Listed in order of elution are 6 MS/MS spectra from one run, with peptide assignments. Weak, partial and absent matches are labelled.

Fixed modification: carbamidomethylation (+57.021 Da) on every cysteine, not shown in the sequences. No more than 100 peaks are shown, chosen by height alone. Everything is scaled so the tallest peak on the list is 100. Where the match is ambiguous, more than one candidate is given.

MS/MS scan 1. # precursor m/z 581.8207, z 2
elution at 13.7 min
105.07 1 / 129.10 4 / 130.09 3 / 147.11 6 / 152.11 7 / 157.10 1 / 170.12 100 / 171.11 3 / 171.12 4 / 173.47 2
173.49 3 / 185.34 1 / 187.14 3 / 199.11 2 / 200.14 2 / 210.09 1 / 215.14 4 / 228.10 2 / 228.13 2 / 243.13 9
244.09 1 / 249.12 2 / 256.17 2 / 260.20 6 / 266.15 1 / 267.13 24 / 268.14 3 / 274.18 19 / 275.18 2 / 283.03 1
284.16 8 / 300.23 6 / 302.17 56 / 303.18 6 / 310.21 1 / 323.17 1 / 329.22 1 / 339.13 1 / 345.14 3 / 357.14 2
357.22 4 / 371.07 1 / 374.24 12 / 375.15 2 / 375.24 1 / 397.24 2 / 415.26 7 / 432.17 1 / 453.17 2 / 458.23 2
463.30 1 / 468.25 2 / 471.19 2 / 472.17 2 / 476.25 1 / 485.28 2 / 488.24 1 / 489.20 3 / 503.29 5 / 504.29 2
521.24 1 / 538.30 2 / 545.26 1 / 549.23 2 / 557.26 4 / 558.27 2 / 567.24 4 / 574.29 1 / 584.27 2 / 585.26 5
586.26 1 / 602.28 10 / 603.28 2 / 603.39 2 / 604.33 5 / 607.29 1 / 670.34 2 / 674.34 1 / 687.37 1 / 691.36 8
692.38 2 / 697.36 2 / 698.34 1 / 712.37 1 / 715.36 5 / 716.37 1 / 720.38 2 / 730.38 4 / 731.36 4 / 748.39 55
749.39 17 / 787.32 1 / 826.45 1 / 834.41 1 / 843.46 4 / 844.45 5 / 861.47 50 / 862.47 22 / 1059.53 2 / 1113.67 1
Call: SK(+86.04)IGSTENLK, probability 90%
Molecular formula: C49H87N13O19
From protein: Microtubule-associated protein tau (Mapt, P10637)
Position in protein: 550-559
Peak assignments:
y1-H2O	129.10
y1-NH3	130.09
y1	147.11
internal IG	171.11
internal NL-CO	200.14
internal NL	228.13
internal EN	244.09
y2	260.20
a2	274.18
a2 iso1	275.18
b2-H2O	284.16
b2	302.17
b2 iso1	303.18
internal TEN	345.14
y3-NH3	357.22
y3	374.24
internal GSTE	375.15
y3 iso1	375.24
b3-H2O	397.24
b3	415.26
y4-H2O	485.28
y4	503.29
y4 iso1	504.29
y5	604.33
y6-NH3	674.34
y6	691.36
y7-H2O	730.38
y7-NH3	731.36
y7	748.39
y7 iso1	749.39
y8-H2O	843.46
y8-NH3	844.45
y8	861.47
y8 iso1	862.47

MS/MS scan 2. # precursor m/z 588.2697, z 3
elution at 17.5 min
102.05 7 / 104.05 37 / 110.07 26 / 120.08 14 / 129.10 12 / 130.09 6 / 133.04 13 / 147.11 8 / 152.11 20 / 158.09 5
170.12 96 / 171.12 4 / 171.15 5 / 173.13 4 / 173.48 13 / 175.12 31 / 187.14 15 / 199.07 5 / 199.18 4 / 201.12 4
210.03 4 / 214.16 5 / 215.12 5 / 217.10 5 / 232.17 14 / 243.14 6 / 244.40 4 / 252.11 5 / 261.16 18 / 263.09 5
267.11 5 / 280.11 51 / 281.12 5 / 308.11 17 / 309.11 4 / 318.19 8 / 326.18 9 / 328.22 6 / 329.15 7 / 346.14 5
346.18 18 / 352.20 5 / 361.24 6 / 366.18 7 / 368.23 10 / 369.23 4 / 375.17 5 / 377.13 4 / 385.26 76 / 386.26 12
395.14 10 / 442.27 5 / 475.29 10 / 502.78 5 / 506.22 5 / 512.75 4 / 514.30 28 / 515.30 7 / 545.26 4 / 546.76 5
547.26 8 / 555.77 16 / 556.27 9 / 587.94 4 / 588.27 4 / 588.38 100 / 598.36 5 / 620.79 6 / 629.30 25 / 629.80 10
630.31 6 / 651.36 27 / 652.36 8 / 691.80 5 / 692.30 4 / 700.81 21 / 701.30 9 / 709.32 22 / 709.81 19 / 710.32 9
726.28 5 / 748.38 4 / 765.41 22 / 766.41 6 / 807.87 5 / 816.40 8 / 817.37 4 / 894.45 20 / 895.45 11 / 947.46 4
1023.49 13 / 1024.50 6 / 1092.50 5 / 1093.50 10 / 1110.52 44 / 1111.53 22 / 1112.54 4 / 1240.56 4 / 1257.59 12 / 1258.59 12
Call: MK(+86.04)CFSEENHEPLR, probability 90%
Molecular formula: C74H115N21O25S2
From protein: Vacuolar protein sorting-associated protein 35 (Vps35, Q9EQH3)
Position in protein: 638-650
Peak assignments:
imm. E	102.05
imm. M	104.05
imm. H	110.07
imm. F	120.08
imm. C(cam)	133.04
y1-NH3	158.09
y1	175.12
internal NH	252.11
internal HE	267.11
internal CF-CO	280.11
internal CF-CO iso1	281.12
internal CF	308.11
internal CF iso1	309.11
a2	318.19
y5 2+	326.18
b2-NH3	329.15
b2	346.18
y3-NH3	368.23
y3-NH3 iso1	369.23
internal K(+86.04)C	375.17
internal CFS-H2O	377.13
y3	385.26
y3 iso1	386.26
internal CFS	395.14
b3	506.22
y4	514.30
y4 iso1	515.30
y9-H2O 2+	546.76
y9 2+	555.77
y9 2+ iso1	556.27
prec 3+	588.27
y10-NH3 2+	620.79
y10 2+	629.30
y10 2+ iso1	629.80
y5	651.36
y5 iso1	652.36
y11-NH3 2+	700.81
y11-NH3 2+ iso1	701.30
y11 2+	709.32
y6-NH3	748.38
y6	765.41
y6 iso1	766.41
y12-NH3 2+	807.87
y7	894.45
y7 iso1	895.45
y8	1023.49
y9-NH3	1093.50
y9	1110.52
y9 iso1	1111.53
y9 iso2	1112.54
y10-NH3	1240.56
y10	1257.59
y10 iso1	1258.59

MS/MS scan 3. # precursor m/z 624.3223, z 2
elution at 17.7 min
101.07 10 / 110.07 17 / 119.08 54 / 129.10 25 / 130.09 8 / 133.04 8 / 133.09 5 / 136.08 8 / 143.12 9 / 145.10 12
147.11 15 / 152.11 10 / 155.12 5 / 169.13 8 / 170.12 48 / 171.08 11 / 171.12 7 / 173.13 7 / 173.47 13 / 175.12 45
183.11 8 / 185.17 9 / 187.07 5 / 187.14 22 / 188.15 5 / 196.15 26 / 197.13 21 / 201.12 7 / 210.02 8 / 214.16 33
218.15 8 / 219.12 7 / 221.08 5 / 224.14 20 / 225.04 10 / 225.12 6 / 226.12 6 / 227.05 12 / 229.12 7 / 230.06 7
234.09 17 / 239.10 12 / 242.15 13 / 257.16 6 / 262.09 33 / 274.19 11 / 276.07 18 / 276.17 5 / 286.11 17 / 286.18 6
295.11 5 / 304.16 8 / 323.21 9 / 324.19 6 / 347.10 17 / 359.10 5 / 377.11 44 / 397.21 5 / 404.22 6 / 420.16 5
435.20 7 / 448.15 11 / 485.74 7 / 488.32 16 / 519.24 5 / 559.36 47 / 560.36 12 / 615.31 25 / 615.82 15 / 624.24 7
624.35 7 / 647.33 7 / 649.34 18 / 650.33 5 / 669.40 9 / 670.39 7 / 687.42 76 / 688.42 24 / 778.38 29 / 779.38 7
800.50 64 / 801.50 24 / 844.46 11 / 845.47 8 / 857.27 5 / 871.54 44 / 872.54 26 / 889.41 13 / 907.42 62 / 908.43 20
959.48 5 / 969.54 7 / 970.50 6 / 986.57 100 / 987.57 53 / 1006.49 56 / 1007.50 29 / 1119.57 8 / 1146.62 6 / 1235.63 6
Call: TCDALQAK(+86.04)VR, probability 90%
Molecular formula: C51H90N16O18S
From protein: NAD(P) transhydrogenase, mitochondrial (Nnt, Q61941)
Position in protein: 1072-1081
Peak assignments:
imm. Q	101.07
imm. C(cam)	133.04
y1	175.12
a2	234.09
y2-NH3	257.16
b2	262.09
y2	274.19
internal CDA	347.10
b3-H2O	359.10
b3	377.11
a4	420.16
b4	448.15
y3	488.32
y4	559.36
y4 iso1	560.36
prec-H2O 2+	615.31
prec-H2O 2+ iso1	615.82
y5-NH3	670.39
y5	687.42
y5 iso1	688.42
y6	800.50
y6 iso1	801.50
y7	871.54
y7 iso1	872.54
y8-NH3	969.54
y8	986.57
y8 iso1	987.57
y9	1146.62

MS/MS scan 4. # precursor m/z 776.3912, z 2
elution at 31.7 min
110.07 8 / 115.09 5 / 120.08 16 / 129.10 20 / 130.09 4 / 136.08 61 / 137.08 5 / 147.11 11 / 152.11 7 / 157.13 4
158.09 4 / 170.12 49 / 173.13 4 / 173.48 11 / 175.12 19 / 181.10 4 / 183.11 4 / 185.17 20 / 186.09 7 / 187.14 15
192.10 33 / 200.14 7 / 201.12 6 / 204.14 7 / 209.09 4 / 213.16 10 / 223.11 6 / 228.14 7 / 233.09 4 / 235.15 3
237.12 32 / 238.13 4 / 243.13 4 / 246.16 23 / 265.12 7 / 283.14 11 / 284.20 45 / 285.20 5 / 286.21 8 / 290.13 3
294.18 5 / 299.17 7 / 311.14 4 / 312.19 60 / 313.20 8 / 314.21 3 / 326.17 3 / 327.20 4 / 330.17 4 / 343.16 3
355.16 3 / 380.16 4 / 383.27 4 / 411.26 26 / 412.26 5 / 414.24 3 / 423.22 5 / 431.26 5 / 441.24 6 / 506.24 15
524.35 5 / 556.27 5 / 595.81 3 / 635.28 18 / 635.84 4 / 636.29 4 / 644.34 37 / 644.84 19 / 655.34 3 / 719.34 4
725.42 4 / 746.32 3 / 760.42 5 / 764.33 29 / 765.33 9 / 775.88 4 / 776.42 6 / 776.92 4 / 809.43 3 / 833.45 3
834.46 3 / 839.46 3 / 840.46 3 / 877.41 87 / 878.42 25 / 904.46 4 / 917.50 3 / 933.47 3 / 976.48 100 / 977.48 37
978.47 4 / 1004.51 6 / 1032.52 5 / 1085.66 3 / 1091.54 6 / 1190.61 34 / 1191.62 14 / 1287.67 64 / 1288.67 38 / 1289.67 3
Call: YTPK(+86.04)VLEEMEAR, probability 90%
Molecular formula: C68H110N16O23S
From protein: Protein lin-7 homolog A (Lin7a, Q8JZS0)
Position in protein: 188-199
Peak assignments:
imm. Y	136.08
imm. Y iso1	137.08
y1-NH3	158.09
y1	175.12
internal VL-CO	185.17
internal VL	213.16
a2	237.12
a2 iso1	238.13
internal LE	243.13
y2	246.16
b2	265.12
internal PK(+86.04)-CO	284.20
internal PK(+86.04)-CO iso1	285.20
internal K(+86.04)V-CO	286.21
internal PK(+86.04)	312.19
internal PK(+86.04) iso1	313.20
internal K(+86.04)V	314.21
internal PK(+86.04)V	411.26
internal PK(+86.04)V iso1	412.26
y4	506.24
internal PK(+86.04)VL	524.35
y9 2+	595.81
y5	635.28
y10 2+	644.34
y10 2+ iso1	644.84
y6-H2O	746.32
y6	764.33
y6 iso1	765.33
y7	877.41
y7 iso1	878.42
b7	917.50
y8	976.48
y8 iso1	977.48
y9	1190.61
y9 iso1	1191.62
y10	1287.67
y10 iso1	1288.67
y10 iso2	1289.67

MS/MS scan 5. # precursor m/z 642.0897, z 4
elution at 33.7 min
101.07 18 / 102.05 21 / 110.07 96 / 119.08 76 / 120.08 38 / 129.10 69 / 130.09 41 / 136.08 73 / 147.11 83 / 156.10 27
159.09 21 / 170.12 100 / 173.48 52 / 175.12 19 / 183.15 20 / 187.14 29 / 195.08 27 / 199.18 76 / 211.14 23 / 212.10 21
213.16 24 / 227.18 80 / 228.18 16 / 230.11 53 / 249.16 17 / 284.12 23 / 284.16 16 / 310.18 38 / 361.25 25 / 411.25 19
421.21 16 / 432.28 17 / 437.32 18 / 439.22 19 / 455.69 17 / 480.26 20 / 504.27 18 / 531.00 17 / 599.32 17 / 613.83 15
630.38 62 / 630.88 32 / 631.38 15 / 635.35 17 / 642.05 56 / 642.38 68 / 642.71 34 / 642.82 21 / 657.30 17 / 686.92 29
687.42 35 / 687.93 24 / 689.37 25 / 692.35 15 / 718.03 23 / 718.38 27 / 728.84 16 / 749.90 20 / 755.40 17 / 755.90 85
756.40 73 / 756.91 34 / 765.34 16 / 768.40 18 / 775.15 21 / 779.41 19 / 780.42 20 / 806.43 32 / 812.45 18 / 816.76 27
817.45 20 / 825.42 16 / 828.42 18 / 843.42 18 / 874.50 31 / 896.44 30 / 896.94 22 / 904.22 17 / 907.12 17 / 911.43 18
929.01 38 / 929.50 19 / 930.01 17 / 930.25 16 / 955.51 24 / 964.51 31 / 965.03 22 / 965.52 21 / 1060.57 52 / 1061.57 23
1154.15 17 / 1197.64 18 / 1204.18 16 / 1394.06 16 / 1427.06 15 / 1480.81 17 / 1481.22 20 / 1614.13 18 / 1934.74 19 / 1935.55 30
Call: TQALSHASSAISK(+86.04)HWEAELATLK, probability 85%
Molecular formula: C113H181N31O37
From protein: Homer protein homolog 1 (Homer1, Q9Z2Y3)
Position in protein: 181-203
Peak assignments:
imm. Q	101.07
imm. E	102.05
imm. H	110.07
y1-H2O	129.10
y1-NH3	130.09
y1	147.11
imm. W	159.09
b2-H2O	212.10
b2	230.11
b3-NH3	284.12
y3	361.25
y4	432.28
y10 2+	599.32
b7-NH3	692.35
y19 3+	718.03
y12 2+	749.90
y21 3+	779.41
y13 2+	806.43
y8	874.50
y16 2+	929.01
y16 2+ iso1	929.50
y17-H2O 2+	955.51
y17 2+	964.51
y9	1060.57
y9 iso1	1061.57
y10	1197.64
y12-H2O	1480.81

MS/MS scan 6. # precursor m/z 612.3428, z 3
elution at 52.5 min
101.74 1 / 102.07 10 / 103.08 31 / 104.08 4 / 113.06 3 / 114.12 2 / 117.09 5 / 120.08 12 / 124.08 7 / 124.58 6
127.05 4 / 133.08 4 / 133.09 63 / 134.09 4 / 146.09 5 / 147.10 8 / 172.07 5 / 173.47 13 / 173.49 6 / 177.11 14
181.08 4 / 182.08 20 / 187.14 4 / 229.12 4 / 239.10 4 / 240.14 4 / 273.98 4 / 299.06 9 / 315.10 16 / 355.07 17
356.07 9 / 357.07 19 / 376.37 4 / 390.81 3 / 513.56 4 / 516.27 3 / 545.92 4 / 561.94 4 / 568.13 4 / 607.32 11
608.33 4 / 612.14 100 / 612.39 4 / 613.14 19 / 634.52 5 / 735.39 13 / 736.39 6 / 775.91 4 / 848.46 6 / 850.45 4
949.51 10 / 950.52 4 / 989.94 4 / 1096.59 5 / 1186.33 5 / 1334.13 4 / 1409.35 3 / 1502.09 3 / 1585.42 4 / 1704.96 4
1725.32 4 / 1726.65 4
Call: GNLEVLLFTIQSK(+86.04)MR, probability 40%
Peak assignments:
imm. F	120.08
b2	172.07
y4	607.32
y4 iso1	608.33
y5	735.39
y5 iso1	736.39
y6	848.46
y7	949.51
y7 iso1	950.52
y8	1096.59

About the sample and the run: Sample origin: Mus musculus. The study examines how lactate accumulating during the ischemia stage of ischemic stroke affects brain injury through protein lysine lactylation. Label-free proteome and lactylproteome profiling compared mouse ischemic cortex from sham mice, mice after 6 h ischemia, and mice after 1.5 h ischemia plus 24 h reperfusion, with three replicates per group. Brain tissue lysed in 8 M urea, reduced, alkylated, trypsin digested; lactylpeptides enriched with pan anti-lactyllysine antibody beads; nanoLC (EASY-nLC 1000, 15 cm C18) on Q Exactive Plus, DDA top 12. The peptides come from proteins digested with trypsin. The mass spectrometer used was Q Exactive Plus, with HCD as the fragmentation method.